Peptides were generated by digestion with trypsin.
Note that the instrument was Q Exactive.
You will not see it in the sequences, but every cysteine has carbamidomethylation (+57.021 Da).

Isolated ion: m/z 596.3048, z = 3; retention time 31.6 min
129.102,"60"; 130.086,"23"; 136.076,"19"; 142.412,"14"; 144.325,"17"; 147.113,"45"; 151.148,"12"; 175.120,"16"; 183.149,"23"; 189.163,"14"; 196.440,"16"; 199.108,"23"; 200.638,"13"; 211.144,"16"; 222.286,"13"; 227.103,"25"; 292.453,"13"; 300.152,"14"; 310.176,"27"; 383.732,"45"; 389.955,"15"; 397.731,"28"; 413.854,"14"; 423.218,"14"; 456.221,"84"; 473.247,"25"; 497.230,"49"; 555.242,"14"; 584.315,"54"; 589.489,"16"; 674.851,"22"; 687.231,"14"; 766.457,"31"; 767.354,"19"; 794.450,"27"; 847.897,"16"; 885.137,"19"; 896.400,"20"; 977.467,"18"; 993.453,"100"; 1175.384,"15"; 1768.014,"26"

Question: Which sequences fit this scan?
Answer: RSPDKPLPEVNDEYK, probability 99%

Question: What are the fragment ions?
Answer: y(1)+ (147.113), y(2)+ (310.176), y(6)+ (767.354), y(7)+ (896.400), y(8)+ (993.453), y(8)++ (497.230), b(4)+ (456.221), b(5)+ (584.315), b(7)+ (794.450), b(7)++ (397.731), b(12)++ (674.851), y(1)-H2O+ (129.102), y(1)-NH3+ (130.086), a(7)+ (766.457), int. PL-CO (183.149), int. PE-CO (199.108), int. PL (211.144), int. PE (227.103), int. PEVND (555.242), Y immonium (136.076)

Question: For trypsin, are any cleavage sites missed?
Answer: Cleavage did not occur after R1; the total is 1.

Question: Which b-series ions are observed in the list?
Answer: b4, b5, b7 and b12.

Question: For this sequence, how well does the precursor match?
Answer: The m/z should be 596.3039 in theory, so the error is +1.6 ppm.

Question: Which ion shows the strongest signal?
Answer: The signal at m/z 993.453 is annotated y(8)+: the last 8 residues (PEVNDEYK), charge 1+.